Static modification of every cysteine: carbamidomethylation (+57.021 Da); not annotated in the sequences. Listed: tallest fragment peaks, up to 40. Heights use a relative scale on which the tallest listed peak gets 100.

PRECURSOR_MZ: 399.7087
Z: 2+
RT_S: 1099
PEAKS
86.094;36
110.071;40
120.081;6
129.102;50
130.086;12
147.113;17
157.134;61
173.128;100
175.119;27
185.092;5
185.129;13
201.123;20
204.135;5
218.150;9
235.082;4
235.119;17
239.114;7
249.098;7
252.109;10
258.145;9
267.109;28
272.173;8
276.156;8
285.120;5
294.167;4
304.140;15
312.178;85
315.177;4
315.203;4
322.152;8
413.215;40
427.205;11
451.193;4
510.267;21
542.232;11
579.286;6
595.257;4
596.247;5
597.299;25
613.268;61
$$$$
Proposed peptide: HNTIDAK
Estimated probability: 95%
Calculated monoisotopic mass: 797.4032 Da | Precursor error: -0.4 ppm | Intensity explained: 24% | Cleavages seen: 3 of 6 | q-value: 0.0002 | Source protein: Enoyl reductase (ER) domain-containing protein (g.21253, A0A1B6H1I6) | Location: 148-154 | Neutral mass: 797.403 Da | Residues the ladder does not order: H1-N2, T3-D5
Assigned peaks: 86.094 [L/I immonium], 110.071 [H immonium], 129.102 [y1-H2O], 130.086 [y1-NH3], 147.113 [y1], 201.123 [y2-NH3], 218.150 [y2], 235.082 [b2-NH3], 252.109 [b2]

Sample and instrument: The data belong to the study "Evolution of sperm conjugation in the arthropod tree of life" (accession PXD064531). Conditions of this sample: organism: Cuerna striata; material: spermatostyles (pooled from several males); extract: SDS-PAGE gel slice, in-gel tryptic digest; fraction: gel slice 3. The proteins had been digested by trypsin. Note that the instrument was Orbitrap Fusion Lumos.